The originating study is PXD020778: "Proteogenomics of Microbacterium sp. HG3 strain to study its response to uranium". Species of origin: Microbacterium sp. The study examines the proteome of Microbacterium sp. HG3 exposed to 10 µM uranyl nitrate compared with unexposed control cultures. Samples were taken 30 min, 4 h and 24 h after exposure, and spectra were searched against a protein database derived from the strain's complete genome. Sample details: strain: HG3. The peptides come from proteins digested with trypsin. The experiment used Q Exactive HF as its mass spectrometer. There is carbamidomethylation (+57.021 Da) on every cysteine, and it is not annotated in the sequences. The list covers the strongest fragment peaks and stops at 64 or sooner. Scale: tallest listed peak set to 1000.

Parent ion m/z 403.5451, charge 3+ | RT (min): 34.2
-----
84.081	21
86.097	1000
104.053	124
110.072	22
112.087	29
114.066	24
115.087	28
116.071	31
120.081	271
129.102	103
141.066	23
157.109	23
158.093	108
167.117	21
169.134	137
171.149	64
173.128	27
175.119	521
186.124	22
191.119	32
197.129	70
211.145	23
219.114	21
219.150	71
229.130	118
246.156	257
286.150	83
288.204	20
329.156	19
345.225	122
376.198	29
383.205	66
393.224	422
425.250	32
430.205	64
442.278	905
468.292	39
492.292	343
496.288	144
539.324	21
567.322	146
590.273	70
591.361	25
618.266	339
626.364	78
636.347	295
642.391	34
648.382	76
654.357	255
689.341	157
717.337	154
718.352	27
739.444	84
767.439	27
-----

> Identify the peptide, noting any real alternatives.
GRDTMGVVFAR 0.99

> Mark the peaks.
104.05 imm(M)
112.09 imm(R-NH3)
120.08 imm(F)
157.11 y1-H2O
158.09 y1-NH3
175.12 y1
229.13 y2-NH3
246.16 y2
329.16 b3
376.20 y3-NH3
393.22 y3
430.21 b4
492.29 y4
590.27 a6
591.36 y5
618.27 b6
648.38 y6
689.34 a7
717.34 b7
Likely co-fragmented peptide: REPLASLPVAR (3+), giving b2 286.15, y3 345.23, b3 383.21, y4 442.28, b4 496.29, b5 567.32, y6 642.39, b6 654.36, b7 767.44